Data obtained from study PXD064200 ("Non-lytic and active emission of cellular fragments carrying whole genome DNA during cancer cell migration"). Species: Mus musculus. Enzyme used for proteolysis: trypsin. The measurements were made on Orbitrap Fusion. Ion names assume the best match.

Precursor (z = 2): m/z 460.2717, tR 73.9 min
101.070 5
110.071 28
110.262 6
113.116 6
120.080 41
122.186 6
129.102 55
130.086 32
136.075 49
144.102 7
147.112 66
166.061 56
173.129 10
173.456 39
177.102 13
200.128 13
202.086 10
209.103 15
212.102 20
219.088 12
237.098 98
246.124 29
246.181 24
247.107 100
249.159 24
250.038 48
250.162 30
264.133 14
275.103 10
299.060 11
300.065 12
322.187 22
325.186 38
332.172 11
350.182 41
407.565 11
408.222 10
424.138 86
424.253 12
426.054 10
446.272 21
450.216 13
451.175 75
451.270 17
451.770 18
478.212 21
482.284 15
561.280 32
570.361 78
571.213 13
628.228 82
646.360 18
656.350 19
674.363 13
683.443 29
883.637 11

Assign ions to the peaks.
147.112 is y1 +K; 246.181 is y2 +V; 570.361 is y5 +PNL; 683.443 is y6 +I; 166.061 is b1 +[Formyl]-H; 237.098 is b2 +A; 350.182 is b3 +I; 561.280 is b5 +PN; 674.363 is b6 +L; 129.102 is y1-H2O; 130.086 is y1-NH3; 219.088 is b2-H2O; 332.172 is b3-H2O; 656.350 is b6-H2O; 209.103 is a2; 322.187 is a3; 451.270 is p-H2O^2+; 325.186 is internal IPN; 424.253 is internal PNLV; 110.071 is imm. H; 451.770 is p-H2O^2+ M+1

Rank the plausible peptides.
[Formyl]-HAIPNLVK
P(correct): 90%